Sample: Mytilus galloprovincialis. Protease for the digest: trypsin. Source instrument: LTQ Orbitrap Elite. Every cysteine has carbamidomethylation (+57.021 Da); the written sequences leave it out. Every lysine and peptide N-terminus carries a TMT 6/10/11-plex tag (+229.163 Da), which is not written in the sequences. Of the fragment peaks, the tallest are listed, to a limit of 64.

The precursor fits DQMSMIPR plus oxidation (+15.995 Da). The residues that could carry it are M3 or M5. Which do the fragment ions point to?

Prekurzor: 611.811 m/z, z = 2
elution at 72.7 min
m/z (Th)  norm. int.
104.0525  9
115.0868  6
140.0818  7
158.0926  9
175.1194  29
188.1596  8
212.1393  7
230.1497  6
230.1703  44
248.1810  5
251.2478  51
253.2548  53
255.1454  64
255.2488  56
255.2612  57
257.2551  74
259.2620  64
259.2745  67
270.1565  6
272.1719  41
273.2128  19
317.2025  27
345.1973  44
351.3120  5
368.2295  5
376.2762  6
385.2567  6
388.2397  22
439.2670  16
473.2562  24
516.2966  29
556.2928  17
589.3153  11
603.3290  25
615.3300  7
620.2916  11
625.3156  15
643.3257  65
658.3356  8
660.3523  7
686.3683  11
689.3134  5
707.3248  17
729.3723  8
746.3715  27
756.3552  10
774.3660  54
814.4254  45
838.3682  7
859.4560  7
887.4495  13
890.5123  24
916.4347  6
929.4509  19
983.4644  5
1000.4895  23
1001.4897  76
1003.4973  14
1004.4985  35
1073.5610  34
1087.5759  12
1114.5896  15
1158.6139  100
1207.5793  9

The assignment to M3 agrees with y4 at 516.2966, y5 at 603.3290 and b4 at 707.3248, while the assignment to M5 does not. The modified residue is M3: DQM[+15.9949]SMIPR.

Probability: 99%
Labelled peaks: 643.3257 b4-CH4SO | 255.1454 y2-NH3 | 774.3660 b5-CH4SO | 814.4254 y7-CH4SO | 230.1703 intact tag | 345.1973 b1 | 272.1719 y2 | 516.2966 y4 | 175.1194 y1 | 317.2025 a1 | 603.3290 y5 | 473.2562 b2 | 707.3248 b4 | 556.2928 b3-CH4SO | 887.4495 b6-CH4SO | 686.3683 y6-CH4SO | 620.2916 b3 | 104.0525 Imm-M | 158.0926 y1-NH3 | 838.3682 b5 | 385.2567 y3 | 689.3134 b4-H2O | 368.2295 y3-NH3